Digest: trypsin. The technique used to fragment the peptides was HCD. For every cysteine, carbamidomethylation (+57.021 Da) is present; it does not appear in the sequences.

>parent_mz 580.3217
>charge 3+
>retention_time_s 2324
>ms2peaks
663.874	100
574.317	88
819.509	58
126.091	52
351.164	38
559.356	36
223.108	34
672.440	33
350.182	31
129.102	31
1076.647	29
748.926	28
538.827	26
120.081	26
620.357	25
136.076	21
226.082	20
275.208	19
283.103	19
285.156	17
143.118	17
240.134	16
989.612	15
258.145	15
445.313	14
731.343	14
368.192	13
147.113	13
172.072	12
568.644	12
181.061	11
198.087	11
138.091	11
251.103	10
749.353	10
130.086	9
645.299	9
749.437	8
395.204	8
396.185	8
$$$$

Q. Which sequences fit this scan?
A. QNGISYSK(+42.01)FINGLKK - 90%

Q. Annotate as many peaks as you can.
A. 120.081 (imm(F)); 126.091 (imm(K(ac)-NH3)); 129.102 (y1-H2O); 130.086 (y1-NH3); 136.076 (imm(Y)); 143.118 (imm(K(ac))); 147.113 (y1); 172.072 (internal NG); 223.108 (internal SY-CO); 226.082 (b2-NH3); 240.134 (internal SK(+42.01)-H2O); 251.103 (internal SY); 258.145 (internal SK(+42.01)); 275.208 (y2); 283.103 (b3-NH3); 285.156 (internal NGI); 395.204 (b4-H2O); 396.185 (b4-NH3); 445.313 (y4); 538.827 (y9 2+); 559.356 (y5); 574.317 (precursor-H2O 3+); 620.357 (y10 2+); 645.299 (b6-H2O); 663.874 (y11 2+); 672.440 (y6); 748.926 (y13 2+); 819.509 (y7); 989.612 (y8); 1076.647 (y9)